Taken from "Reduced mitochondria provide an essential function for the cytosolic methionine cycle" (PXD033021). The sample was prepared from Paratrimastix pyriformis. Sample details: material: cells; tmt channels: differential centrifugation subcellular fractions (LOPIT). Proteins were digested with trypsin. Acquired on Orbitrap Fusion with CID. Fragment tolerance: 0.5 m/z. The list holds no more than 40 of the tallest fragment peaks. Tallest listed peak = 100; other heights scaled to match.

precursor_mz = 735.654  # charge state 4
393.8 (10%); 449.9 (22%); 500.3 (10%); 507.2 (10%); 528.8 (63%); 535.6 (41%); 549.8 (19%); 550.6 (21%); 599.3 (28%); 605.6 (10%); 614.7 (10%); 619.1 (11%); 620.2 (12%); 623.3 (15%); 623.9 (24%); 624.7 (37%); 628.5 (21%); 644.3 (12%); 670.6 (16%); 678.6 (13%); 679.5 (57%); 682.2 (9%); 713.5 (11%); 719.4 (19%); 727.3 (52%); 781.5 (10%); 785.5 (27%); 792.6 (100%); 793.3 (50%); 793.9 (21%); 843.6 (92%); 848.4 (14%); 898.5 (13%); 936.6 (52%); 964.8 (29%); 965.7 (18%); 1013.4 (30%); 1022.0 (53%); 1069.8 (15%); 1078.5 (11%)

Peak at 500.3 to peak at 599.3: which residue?
Observed 99.0, residue mass 99.1, matched to valine (V).

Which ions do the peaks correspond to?
644.3 -> y6, 792.6 -> y12++, 528.8 -> y12+++, 624.7 -> y14+++ +WT, 964.8 -> y15++ +G, 1022.0 -> y16++ +N, 1078.5 -> y17++ +L, 719.4 -> y17+++, 781.5 -> y18+++ +W, 500.3 -> b3 +[TMT6plex]-AAQ, 599.3 -> b4 +V, 785.5 -> b5 +W, 898.5 -> b6 +L, 535.6 -> b8++ +NG, 727.3 -> b11++ +WTP, 848.4 -> b13++ +QI

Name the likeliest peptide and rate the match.
[TMT6plex]-AAQVWLNGWTPQIFPK[TMT6plex]PEAGDR
ID confidence: confident, 99%

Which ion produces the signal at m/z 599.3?
Peak m/z 599.3 -> b4: the first 4 residues (AAQV), charge 1+.